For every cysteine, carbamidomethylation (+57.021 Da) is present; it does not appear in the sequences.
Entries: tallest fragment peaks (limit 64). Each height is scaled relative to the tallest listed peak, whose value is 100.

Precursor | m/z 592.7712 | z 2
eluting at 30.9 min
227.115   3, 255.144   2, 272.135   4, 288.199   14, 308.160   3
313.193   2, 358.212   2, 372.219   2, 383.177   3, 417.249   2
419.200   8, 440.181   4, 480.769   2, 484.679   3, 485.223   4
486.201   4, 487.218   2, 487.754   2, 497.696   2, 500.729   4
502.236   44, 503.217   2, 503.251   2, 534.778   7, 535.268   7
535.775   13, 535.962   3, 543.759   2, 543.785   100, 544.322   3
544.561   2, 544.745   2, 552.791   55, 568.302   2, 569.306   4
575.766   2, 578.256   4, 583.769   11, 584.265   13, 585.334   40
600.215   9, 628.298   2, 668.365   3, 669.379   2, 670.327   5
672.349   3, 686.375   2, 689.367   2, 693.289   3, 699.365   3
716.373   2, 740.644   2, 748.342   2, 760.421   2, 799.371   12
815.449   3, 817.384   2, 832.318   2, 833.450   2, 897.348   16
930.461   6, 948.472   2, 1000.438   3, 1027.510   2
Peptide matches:
1. RDFT[Phospho]PAELR: 99%
Calculated monoisotopic mass: 1183.5387 Da
Explained intensity: 61%
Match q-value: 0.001
Organism: Homo sapiens
Measured neutral mass: 1183.528 Da
Residues whose order the peaks leave open: R1-D2, P5-A6, L8-R9
Identified fragments: b2 (272.135); y2 (288.199); y3 (417.249); b3 (419.200); b7-H2O++ (440.181); b4-H3PO4 (502.236); p-H3PO4++ (543.785); y5-NH3 (568.302); p-H2O++ (583.769); p-NH3++ (584.265); y5 (585.334); b4 (600.215); y6-H3PO4 (668.365); b6-H3PO4 (670.327); y6-H2O (748.342); b7-H3PO4 (799.371); y7-H3PO4 (815.449); b7 (897.348); y8-H3PO4 (930.461)

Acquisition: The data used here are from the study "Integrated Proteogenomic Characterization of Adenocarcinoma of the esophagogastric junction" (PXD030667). The analysed material came from Homo sapiens. Cleaved with trypsin. Spectra were acquired on autoflex.